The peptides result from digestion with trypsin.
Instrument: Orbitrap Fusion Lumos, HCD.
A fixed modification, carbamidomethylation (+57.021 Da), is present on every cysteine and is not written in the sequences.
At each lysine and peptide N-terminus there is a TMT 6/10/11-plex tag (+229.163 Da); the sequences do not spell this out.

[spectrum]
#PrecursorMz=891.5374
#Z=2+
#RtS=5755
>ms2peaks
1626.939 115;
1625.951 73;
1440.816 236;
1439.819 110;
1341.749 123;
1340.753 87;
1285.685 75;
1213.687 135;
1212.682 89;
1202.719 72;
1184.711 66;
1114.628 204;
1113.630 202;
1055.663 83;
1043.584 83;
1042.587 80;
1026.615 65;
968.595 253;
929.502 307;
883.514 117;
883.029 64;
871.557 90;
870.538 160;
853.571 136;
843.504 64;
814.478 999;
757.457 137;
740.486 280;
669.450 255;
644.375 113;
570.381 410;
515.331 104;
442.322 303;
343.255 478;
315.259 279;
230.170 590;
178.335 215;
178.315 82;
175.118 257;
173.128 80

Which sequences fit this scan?
#1 IVQVALN(deam)GLENILR (prob. 99%)

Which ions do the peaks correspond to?
y7 (814.478); tag ion (230.170); b1 (343.255); b3 (570.381); y8 (929.502); b2 (442.322); b5 (740.486); a1 (315.259); y1 (175.118); b4 (669.450); b7 (968.595); y10+i (1114.628); y10 (1113.630); y6 (757.457); b6 (853.571); y12+i (1341.749); y5 (644.375); y13 (1439.819); y4 (515.331); y12 (1340.753); y9+i (1043.584); y9 (1042.587); parent-17(2+) (883.029)

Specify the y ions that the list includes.
y1, y4, y5, y6, y7, y8, y9, y10, y12 and y13.

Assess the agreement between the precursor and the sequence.
Using the theoretical m/z of 891.5380, one obtains an error of -0.6 ppm.

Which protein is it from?
Importin subunit alpha-5 (KPNA1, P52294), residues 439 to 452 (not unique: other genes encoding it, 2).

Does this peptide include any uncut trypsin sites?
Count: 0.